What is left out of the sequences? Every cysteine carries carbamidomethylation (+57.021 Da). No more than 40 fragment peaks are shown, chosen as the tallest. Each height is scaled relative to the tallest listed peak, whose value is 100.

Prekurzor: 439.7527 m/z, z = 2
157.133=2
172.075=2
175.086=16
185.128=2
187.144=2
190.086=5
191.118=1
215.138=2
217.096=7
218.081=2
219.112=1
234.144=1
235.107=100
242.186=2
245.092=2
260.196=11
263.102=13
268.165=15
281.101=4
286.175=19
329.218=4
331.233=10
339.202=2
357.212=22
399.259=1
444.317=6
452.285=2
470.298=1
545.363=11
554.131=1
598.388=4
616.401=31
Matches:
1) DFATLAIK, high
Calculated monoisotopic mass: 877.4909 Da
Precursor mass error: -0.1 ppm
Matched intensity: 84%
Bond coverage: 5 of 7
From protein: Periplasmic chaperone PpiD (ppiD, Q9I2T8)
Protein positions: 190-197
Taxon: Pseudomonas aeruginosa
Order not fixed by the main ion series: D1-F2, I7-K8
Annotated peaks:
- int. LA-28, 157.13
- int. LA, 185.13
- int. TL-28, 187.14
- int. FA-28, 191.12
- int. TL, 215.14
- int. FA, 219.11
- a2, 235.11
- y2-18, 242.19
- b2-18, 245.09
- y2, 260.20
- b2, 263.10
- int. ATL-18, 268.17
- int. ATL, 286.18
- y3, 331.23
- int. ATLA, 357.21
- int. TLAI, 399.26
- y4, 444.32
- y5, 545.36
- y6-18, 598.39
- y6, 616.40

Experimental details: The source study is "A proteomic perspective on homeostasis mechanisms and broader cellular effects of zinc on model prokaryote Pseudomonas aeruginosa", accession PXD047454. The analysed material came from Pseudomonas aeruginosa PAO1. Recorded for this sample: material: cells; medium: M9 minimal medium; time: 16 h (mid-log phase). Proteins were cut into peptides with trypsin. Mass spectrometer: Q Exactive.